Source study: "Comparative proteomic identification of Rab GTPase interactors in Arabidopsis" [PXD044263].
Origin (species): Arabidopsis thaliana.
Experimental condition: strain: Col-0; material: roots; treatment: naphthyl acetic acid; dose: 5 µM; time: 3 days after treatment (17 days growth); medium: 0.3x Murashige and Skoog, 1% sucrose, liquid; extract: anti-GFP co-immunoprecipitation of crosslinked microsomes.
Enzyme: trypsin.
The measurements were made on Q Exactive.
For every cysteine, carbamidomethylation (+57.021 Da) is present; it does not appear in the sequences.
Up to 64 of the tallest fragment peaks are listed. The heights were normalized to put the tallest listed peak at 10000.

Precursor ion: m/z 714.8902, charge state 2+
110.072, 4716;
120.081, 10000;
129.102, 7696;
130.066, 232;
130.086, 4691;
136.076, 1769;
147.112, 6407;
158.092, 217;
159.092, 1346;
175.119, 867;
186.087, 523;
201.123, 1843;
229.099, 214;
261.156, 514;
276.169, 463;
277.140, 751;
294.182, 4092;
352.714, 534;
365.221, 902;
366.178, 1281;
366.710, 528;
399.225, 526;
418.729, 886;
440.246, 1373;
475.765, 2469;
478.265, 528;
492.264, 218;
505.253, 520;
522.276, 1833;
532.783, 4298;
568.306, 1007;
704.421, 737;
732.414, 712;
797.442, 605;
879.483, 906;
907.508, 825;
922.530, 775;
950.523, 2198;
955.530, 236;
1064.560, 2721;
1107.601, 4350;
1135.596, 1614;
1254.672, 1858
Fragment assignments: 147.112 = y1 | 294.182 = y2 | 365.221 = y3 | 907.508 = y8 | 366.178 = b3 | 522.276 = b4 | 732.414 = b6 | 366.710 = b6(2+) | 879.483 = b7 | 440.246 = b7(2+) | 950.523 = b8 | 475.765 = b8(2+) | 1064.560 = b9 | 532.783 = b9(2+) | 1135.596 = b10 | 568.306 = b10(2+) | 129.102 = y1-18 | 130.086 = y1-17 | 276.169 = y2-18 | 505.253 = b4-17 | 201.123 = a2 | 704.421 = a6 | 922.530 = a8 | 1107.601 = a10 | 158.092 = AN-28 internal | 186.087 = AN internal | 110.072 = imm(H) | 120.081 = imm(F)
Peptide candidates: {"DIHRPIFANAFK": 0.99}
Mods: none; Elemental formula: C67H101N19O16; Precursor error: -1.1 ppm; Bonds covered: 8 of 11; Stretches of unproven order: D1-H3, P5-I6